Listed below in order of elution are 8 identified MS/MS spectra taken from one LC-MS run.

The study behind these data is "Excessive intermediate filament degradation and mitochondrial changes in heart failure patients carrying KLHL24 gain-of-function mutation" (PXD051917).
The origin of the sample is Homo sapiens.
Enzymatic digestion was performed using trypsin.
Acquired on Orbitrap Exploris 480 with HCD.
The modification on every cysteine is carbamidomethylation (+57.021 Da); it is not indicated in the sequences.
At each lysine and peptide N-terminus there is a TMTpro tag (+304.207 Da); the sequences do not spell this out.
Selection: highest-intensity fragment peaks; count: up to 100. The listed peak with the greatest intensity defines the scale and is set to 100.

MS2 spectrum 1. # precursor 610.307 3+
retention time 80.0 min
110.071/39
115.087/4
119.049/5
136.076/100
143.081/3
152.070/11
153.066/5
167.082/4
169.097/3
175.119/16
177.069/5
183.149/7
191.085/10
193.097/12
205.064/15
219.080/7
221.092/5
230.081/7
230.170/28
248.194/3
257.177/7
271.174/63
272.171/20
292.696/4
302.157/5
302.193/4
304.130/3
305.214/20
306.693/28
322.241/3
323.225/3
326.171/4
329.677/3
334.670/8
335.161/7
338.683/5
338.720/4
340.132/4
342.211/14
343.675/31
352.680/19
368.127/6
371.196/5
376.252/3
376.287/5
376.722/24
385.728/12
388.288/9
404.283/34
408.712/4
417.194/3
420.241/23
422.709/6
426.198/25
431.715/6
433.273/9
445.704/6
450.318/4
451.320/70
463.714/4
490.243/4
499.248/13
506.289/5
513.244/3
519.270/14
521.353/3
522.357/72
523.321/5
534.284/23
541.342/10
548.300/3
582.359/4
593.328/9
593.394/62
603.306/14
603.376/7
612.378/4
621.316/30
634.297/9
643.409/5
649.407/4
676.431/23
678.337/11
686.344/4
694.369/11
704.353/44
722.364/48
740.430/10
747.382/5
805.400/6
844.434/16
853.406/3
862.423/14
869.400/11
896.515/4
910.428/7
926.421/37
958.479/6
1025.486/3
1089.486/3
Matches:
* DNSTM(ox)GYM(ox)AAK [99%]
Molecular formula: C64[13C]14H127N15[15N]4O26S2
Theoretical neutral mass: 1827.8992 Da
Share of listed intensity explained: 51%
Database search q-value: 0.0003
Peak assignments:
451.320  y1
522.357  y2
593.394  y3
740.430  y4
420.241  b1
534.284  b2
621.316  b3
722.364  b4
869.400  b5
926.421  b6
1089.486  b7
676.431  y4-64
896.515  y6-64
603.306  b3-18
704.353  b4-18
805.400  b5-64
862.423  b6-64
1025.486  b7-64
506.289  a2
694.369  a4
115.087  int. AA-28
143.081  int. AA
177.069  int. M(ox)G-28
191.085  int. M(ox)A-28
193.097  int. GY-28
205.064  int. M(ox)G
219.080  int. M(ox)A
221.092  int. GY
368.127  int. M(ox)GY
136.076  imm. Y
305.214  whole tag
Likely co-fragmented peptide: VHAASVNPIDVNMR [z=3] - y1 175.119, y4 519.270, b2 541.342, b3 612.378, y5 634.297, y6 747.382, y7 844.434, y8 958.479

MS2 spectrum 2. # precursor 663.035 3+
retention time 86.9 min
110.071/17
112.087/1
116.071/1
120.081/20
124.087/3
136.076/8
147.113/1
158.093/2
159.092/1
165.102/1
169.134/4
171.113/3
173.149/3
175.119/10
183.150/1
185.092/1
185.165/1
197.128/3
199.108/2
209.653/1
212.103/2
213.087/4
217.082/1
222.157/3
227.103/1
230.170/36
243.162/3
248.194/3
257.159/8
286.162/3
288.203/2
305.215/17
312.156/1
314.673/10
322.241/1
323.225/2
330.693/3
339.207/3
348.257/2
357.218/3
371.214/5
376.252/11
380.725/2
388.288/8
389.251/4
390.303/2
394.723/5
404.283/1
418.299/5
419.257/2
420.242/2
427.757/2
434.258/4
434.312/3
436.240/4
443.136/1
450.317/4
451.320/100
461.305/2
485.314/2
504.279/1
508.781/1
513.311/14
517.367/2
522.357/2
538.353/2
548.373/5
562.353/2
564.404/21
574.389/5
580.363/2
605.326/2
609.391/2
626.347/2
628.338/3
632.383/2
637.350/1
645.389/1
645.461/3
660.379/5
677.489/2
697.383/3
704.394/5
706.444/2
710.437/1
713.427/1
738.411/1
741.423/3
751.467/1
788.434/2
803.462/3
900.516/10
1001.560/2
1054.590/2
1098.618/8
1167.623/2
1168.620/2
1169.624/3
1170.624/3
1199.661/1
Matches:
* AHFQTPTPVVTDTLR [99%]
Molecular formula: C83[13C]7H144N22[15N]2O26
Theoretical neutral mass: 1986.0859 Da
Share of listed intensity explained: 33%
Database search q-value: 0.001
Peak assignments:
175.119  y1
288.203  y2
389.251  y3
504.279  y4
605.326  y5
704.394  y6
803.462  y7
900.516  y8
1001.560  y9
1098.618  y10
1199.661  y11
376.252  b1
513.311  b2
257.159  b2^2
660.379  b3
330.693  b3^2
788.434  b4
394.723  b4^2
158.093  y1-17
436.240  b5-18^2
348.257  a1
485.314  a2
632.383  a3
110.071  imm. H
112.087  imm. R-17
120.081  imm. F
305.215  whole tag

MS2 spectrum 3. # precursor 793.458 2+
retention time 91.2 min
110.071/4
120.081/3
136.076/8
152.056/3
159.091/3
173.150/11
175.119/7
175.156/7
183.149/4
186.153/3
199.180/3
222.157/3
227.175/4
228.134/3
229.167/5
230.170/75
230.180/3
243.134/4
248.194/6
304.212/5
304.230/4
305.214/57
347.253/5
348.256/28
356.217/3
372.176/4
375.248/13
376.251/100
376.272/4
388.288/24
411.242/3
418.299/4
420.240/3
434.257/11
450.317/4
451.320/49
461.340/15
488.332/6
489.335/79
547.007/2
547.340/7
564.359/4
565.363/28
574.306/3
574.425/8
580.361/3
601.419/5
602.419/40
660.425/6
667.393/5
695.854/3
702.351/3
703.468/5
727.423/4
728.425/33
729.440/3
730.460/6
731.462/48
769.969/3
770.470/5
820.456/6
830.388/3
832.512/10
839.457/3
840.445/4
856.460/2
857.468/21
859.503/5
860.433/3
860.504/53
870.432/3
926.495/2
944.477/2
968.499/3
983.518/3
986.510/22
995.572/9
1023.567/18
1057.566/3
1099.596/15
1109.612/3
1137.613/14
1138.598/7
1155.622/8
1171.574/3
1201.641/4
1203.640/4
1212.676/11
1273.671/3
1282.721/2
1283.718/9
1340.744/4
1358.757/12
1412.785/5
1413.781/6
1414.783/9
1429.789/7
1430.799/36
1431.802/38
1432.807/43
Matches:
* ELLCVSEK [90%]
Molecular formula: C57[13C]14H122N12[15N]4O21S
Theoretical neutral mass: 1584.9042 Da
Share of listed intensity explained: 12%
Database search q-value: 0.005
Peak assignments:
451.320  y1
580.361  y2
667.393  y3
926.495  y5
434.257  b1
547.340  b2
660.425  b3
820.456  b4
305.214  whole tag

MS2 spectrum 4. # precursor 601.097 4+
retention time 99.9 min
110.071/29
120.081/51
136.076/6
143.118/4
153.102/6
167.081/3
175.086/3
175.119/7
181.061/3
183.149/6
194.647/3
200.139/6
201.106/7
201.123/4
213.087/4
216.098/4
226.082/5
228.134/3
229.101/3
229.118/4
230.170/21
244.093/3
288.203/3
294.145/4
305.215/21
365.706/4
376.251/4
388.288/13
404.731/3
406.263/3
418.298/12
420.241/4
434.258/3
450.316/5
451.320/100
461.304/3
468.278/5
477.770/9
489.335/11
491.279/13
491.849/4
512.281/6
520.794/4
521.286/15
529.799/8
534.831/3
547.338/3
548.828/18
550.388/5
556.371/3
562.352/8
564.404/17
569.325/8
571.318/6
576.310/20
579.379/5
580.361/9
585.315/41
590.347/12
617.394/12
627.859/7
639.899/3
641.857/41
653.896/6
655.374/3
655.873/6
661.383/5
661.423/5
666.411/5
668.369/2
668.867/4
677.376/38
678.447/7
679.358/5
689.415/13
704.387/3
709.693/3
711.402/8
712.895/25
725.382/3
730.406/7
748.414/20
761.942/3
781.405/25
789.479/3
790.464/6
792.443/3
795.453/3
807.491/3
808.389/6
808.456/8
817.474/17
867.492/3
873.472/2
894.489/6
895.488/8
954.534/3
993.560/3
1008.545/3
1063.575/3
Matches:
* DAVVQHSQLAAAVENLK [99%]
Molecular formula: C93[13C]14H179N25[15N]4O32
Theoretical neutral mass: 2400.3622 Da
Share of listed intensity explained: 56%
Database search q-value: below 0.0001
Peak assignments:
451.320  y1
564.404  y2
678.447  y3
807.491  y4
661.383  y16^3
420.241  b1
491.279  b2
590.347  b3
689.415  b4
817.474  b5
954.534  b6
477.770  b6^2
521.286  b7^2
585.315  b8^2
641.857  b9^2
677.376  b10^2
712.895  b11^2
748.414  b12^2
661.423  y3-17
789.479  y4-18
790.464  y4-17
512.281  b7-18^2
576.310  b8-18^2
668.369  b10-18^2
668.867  b10-17^2
704.387  b11-17^2
562.352  a3
200.139  int. VQ-28
201.123  int. VE-28
216.098  int. SQ
226.082  int. EN-18
228.134  int. VQ
229.118  int. VE
244.093  int. EN
110.071  imm. H
305.215  whole tag

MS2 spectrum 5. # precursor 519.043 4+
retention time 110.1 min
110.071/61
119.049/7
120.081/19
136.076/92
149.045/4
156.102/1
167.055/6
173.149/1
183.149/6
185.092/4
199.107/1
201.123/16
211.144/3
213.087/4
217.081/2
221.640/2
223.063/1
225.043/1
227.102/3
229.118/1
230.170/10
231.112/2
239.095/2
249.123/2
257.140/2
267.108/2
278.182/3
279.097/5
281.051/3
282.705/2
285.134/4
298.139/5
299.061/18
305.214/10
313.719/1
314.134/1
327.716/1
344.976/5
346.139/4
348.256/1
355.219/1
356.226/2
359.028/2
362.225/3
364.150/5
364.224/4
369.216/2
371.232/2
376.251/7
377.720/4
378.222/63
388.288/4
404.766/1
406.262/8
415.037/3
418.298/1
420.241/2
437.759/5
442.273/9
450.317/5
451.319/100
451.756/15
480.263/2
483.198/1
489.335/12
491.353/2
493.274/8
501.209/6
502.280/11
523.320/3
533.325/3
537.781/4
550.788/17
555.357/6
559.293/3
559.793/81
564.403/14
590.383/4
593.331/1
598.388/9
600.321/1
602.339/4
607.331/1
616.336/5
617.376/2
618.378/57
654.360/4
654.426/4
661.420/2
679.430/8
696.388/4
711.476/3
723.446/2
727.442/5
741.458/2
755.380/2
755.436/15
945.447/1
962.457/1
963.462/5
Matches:
* ALEHFTDLYDIK [99%]
Molecular formula: C84[13C]14H151N17[15N]4O27
Theoretical neutral mass: 2072.1439 Da
Share of listed intensity explained: 75%
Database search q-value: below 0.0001
Peak assignments:
451.319  y1
564.403  y2
282.705  y2^2
679.430  y3
376.251  b1
489.335  b2
618.378  b3
755.436  b4
378.222  b4^2
451.756  b5^2
502.280  b6^2
559.793  b7^2
616.336  b8^2
755.380  b10^2
661.420  y3-18
369.216  b4-18^2
493.274  b6-18^2
550.788  b7-18^2
607.331  b8-18^2
348.256  a1
590.383  a3
727.442  a4
201.123  int. DL-28
217.081  int. TD
229.118  int. DL
231.112  int. FT-18
249.123  int. FT
257.140  int. HF-28
267.108  int. EH
279.097  int. YD
285.134  int. HF
346.139  int. FTD-18
364.150  int. FTD
501.209  int. HFTD
110.071  imm. H
120.081  imm. F
136.076  imm. Y
305.214  whole tag

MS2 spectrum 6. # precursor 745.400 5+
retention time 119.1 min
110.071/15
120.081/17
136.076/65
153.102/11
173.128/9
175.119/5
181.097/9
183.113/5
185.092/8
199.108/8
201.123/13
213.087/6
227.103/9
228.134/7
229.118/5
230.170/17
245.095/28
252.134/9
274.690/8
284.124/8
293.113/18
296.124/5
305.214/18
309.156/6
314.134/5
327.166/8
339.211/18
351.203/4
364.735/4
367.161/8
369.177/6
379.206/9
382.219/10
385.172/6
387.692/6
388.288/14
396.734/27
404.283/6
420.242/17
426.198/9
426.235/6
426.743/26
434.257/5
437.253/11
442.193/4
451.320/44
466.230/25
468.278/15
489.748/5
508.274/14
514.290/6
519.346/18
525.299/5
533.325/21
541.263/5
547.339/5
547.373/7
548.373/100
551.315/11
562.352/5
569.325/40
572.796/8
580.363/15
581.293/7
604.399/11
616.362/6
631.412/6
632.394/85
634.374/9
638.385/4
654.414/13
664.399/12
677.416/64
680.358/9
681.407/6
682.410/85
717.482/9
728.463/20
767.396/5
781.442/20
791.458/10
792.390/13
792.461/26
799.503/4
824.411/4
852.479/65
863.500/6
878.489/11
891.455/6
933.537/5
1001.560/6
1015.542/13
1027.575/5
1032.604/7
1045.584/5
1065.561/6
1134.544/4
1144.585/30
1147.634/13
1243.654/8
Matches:
* YTLPPGVDPTQVSSSLSPEGTLTVEAPM(ox)PK [90%]
Molecular formula: C153[13C]14H270N34[15N]4O54S
Theoretical neutral mass: 3721.9621 Da
Share of listed intensity explained: 42%
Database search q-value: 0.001
Peak assignments:
451.320  y1
548.373  y2
274.690  y2^2
792.461  y4
396.734  y4^2
863.500  y5
468.278  b1
569.325  b2
682.410  b3
933.537  b6
1032.604  b7
1147.634  b8
631.412  y3-64
728.463  y4-64
364.735  y4-64^2
799.503  y5-64
551.315  b2-18
664.399  b3-18
654.414  a3
252.134  int. PPG
284.124  int. PEG
296.124  int. DPT-18
309.156  int. PTQ-18
314.134  int. DPT
327.166  int. PTQ
351.203  int. PPGV
369.177  int. PGVD
385.172  int. PEGT
426.235  int. PTQV
442.193  int. DPTQ
466.230  int. PPGVD
136.076  imm. Y
305.214  whole tag
Likely co-fragmented peptide: EISFAYEVLSNPEK [z=3] - b2 547.339, y2 580.363, b3 634.374, y3 677.416, b4 781.442, y4 791.458, b5 852.479, y5 878.489, b6 1015.542, b7 1144.585, b8 1243.654

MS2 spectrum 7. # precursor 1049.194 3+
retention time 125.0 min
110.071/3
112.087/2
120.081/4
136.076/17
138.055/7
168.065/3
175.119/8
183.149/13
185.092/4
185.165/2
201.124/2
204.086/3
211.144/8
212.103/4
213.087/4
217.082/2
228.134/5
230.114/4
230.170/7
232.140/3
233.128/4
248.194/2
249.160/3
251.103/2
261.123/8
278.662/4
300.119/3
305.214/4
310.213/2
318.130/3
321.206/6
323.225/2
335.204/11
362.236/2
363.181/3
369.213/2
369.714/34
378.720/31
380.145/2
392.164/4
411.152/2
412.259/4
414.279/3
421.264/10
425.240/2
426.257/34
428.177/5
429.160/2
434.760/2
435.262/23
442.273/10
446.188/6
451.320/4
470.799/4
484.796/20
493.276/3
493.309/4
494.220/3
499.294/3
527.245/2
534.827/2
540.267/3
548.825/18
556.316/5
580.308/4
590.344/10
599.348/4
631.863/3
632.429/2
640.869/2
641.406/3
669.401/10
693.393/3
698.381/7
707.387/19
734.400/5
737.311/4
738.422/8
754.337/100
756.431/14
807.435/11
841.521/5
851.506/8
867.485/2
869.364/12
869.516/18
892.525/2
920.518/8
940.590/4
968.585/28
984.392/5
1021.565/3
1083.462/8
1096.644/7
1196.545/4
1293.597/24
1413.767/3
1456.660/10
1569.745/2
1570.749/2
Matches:
* HGGLSLVQTTDYIYPIVDDPYMMGR [99%]
Molecular formula: C135[13C]7H218N32[15N]2O42S2
Theoretical neutral mass: 3144.5585 Da
Share of listed intensity explained: 83%
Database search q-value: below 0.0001
Peak assignments:
175.119  y1
232.140  y2
363.181  y3
494.220  y4
754.337  y6
869.364  y7
984.392  y8
1083.462  y9
1196.545  y10
1293.597  y11
1456.660  y12
1569.745  y13
442.273  b1
499.294  b2
556.316  b3
278.662  b3^2
669.401  b4
335.204  b4^2
756.431  b5
378.720  b5^2
869.516  b6
435.262  b6^2
968.585  b7
484.796  b7^2
1096.644  b8
548.825  b8^2
599.348  b9^2
1413.767  b11
707.387  b11^2
737.311  y6-17
738.422  b5-18
369.714  b5-18^2
851.506  b6-18
426.257  b6-18^2
590.344  b9-18^2
640.869  b10-18^2
698.381  b11-18^2
414.279  a1
641.406  a4
841.521  a6
940.590  a7
183.149  int. PI-28
185.092  int. DP-28
201.124  int. LS
211.144  int. PI
212.103  int. QT-18
213.087  int. DP
217.082  int. TD
228.134  int. VQ
230.114  int. QT
233.128  int. YP-28
261.123  int. YP
300.119  int. TTD-18
310.213  int. PIV
318.130  int. TTD
380.145  int. TDY
392.164  int. PYM
425.240  int. PIVD
446.188  int. QTTD
540.267  int. PIVDD
110.071  imm. H
112.087  imm. R-17
136.076  imm. Y
305.214  whole tag
1570.749  y13+i

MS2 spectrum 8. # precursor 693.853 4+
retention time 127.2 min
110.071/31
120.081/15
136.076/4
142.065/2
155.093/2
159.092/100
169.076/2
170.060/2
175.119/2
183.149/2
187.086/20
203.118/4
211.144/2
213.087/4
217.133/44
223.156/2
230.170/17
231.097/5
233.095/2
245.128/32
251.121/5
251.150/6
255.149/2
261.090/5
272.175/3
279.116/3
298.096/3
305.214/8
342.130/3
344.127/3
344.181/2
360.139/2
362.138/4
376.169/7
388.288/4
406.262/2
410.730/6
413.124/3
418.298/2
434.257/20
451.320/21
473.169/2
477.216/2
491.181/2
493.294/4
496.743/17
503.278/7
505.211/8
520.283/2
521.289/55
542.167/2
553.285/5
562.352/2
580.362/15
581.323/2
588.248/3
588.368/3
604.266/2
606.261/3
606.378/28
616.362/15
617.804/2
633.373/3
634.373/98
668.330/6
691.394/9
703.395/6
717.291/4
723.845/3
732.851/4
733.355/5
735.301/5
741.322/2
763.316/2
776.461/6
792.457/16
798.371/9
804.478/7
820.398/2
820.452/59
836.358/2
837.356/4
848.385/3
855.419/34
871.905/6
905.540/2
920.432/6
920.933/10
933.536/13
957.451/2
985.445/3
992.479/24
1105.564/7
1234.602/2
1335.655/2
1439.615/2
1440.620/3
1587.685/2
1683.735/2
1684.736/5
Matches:
* ESIWLPFMETELHCDEK [99%]
Molecular formula: C112[13C]14H192N24[15N]4O37S2
Theoretical neutral mass: 2771.3796 Da
Share of listed intensity explained: 84%
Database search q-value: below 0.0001
Peak assignments:
451.320  y1
580.362  y2
855.419  y4
992.479  y5
496.743  y5^2
1105.564  y6
553.285  y6^2
1234.602  y7
617.804  y7^2
1335.655  y8
668.330  y8^2
732.851  y9^2
798.371  y10^2
871.905  y11^2
920.432  y12^2
434.257  b1
521.289  b2
634.373  b3
820.452  b4
933.536  b5
562.352  y2-18
723.845  y9-18^2
503.278  b2-18
616.362  b3-18
406.262  a1
493.294  a2
606.378  a3
792.457  a4
905.540  a5
183.149  int. LP-28
211.144  int. LP
213.087  int. ET-18
217.133  int. PF-28
223.156  int. LH-28
231.097  int. ET
233.095  int. ME-28
245.128  int. PF
251.121  int. FM-28
251.150  int. LH
261.090  int. ME
279.116  int. FM
298.096  int. HC
342.130  int. ETE-18
344.127  int. MET-18
344.181  int. TEL
360.139  int. ETE
362.138  int. MET
376.169  int. PFM
413.124  int. HCD
491.181  int. METE
505.211  int. PFME
542.167  int. HCDE
606.261  int. PFMET
735.301  int. PFMETE
110.071  imm. H
120.081  imm. F
159.092  imm. W
305.214  whole tag
733.355  y9^2+i
920.933  y12^2+i